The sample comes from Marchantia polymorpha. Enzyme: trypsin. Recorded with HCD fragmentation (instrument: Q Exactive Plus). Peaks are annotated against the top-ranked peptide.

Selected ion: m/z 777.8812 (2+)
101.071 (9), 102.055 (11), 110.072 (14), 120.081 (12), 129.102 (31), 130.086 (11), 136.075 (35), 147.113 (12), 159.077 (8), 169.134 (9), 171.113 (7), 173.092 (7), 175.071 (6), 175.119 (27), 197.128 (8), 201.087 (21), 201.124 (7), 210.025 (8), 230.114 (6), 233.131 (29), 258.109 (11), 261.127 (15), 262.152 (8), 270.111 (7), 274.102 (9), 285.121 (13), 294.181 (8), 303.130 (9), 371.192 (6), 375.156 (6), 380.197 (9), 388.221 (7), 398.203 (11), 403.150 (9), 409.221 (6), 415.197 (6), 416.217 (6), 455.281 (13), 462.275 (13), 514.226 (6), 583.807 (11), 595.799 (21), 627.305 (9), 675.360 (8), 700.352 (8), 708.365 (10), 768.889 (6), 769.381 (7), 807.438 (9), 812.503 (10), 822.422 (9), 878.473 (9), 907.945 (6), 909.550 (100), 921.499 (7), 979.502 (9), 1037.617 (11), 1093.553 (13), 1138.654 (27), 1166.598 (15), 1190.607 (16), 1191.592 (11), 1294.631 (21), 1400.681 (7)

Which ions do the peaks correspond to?
immonium E 102.055; immonium F 120.081; y1 175.119; b2-CH4SO 197.128; a2 233.131; b2 261.127; y2 262.152; int AVAE 371.192; b4-CH4SO 398.203; y3 409.221; y11-NH3++ 595.799; y6 708.365; precursor-H2O++ 768.889; precursor-NH3++ 769.381; y7 807.438; y8 878.473; y9 979.502; y10 1093.553; y12 1294.631

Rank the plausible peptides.
M(+15.99)ISNNTAVAEVFSR
Reliability: confident

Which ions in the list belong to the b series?
b2.

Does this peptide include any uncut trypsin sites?
There are none.